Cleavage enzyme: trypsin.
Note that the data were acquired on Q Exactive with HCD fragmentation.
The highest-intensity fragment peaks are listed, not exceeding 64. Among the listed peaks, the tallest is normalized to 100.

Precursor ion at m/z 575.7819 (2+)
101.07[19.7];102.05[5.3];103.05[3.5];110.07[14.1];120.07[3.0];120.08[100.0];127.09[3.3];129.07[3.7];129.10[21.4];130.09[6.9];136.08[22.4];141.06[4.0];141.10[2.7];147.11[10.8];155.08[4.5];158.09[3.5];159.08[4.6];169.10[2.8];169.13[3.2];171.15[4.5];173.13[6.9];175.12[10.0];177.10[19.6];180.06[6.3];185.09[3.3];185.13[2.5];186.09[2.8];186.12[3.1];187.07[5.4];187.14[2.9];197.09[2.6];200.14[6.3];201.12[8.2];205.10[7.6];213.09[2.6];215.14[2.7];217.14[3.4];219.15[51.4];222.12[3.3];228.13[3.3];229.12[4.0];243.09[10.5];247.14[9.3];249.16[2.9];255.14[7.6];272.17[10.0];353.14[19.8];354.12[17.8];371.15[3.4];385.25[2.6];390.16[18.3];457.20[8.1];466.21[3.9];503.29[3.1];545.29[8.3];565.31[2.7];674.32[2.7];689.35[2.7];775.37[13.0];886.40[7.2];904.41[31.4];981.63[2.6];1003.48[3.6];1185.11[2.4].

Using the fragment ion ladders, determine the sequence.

Neutral mass 1149.549 Da (precursor m/z 575.7819, 2+).

y ladder, read from the C-terminal end, beginning with water plus a proton (19.018):
y1 175.12: +156.10 = R
y2 272.17: +97.05 = P
y3 385.25: +113.08 = L/I
y4 545.29: +160.04 = C(+57.02)
y5 674.32: +129.03 = E
y6 775.37: +101.05 = T
y7 904.41: +129.04 = E
y8 1003.48: +99.07 = V
Intact peptide (MH+) less the final y ion: 147.08 = F

The peptide in the match is FVETEC(+57.02)LPR, at 1149.549 Da by calculation. Note that the steps do not separate L from I.

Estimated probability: 0.99
Identified fragments: 120.08 immonium F; 219.15 a2; 904.41 y7; 775.37 y6; 175.12 y1; 272.17 y2; 247.14 b2; 545.29 y4; 201.12 int(VE-CO); 255.14 y2-NH3; 886.40 y7-H2O; 102.05 immonium E; 229.12 int(VE); 1003.48 y8; 158.09 y1-NH3; 674.32 y5; 385.25 y3